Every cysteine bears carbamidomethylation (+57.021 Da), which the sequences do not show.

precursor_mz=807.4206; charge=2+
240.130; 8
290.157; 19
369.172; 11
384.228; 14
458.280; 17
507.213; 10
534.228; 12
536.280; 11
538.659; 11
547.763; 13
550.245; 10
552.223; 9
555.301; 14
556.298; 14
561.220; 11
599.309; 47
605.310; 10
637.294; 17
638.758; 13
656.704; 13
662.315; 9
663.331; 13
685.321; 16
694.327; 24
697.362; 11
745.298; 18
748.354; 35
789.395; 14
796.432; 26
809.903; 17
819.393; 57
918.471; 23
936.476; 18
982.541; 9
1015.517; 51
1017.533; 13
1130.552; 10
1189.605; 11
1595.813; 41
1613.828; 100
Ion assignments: y8 = 748.354, y9 = 819.393, y10 = 918.471, y11 = 1015.517, y15++ = 694.327, b6 = 599.309, y15-H2O++ = 685.321, b10-NH3 = 936.476
Best match: LLSNGNPVASGSLDGGR (0.90)
Formula: C66H112N22O25 | Theoretical neutral mass: 1612.8169 Da | Mass error: +6.0 ppm | Cleavages seen: 5 of 16 | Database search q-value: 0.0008 | Source protein: Aminopeptidase N (pepN, P37893) | Precursor neutral mass: 1612.827 Da | Termini: one end was not made by the enzyme | Order taken from the database: S3-N6, S10-R17

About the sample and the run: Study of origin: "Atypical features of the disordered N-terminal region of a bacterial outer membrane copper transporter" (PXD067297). The sample is from Caulobacter vibrioides NA1000. Sample details: strain: NA1000; medium: PYE. Digestion protease: trypsin. The mass spectrometer used for acquisition was timsTOF Pro.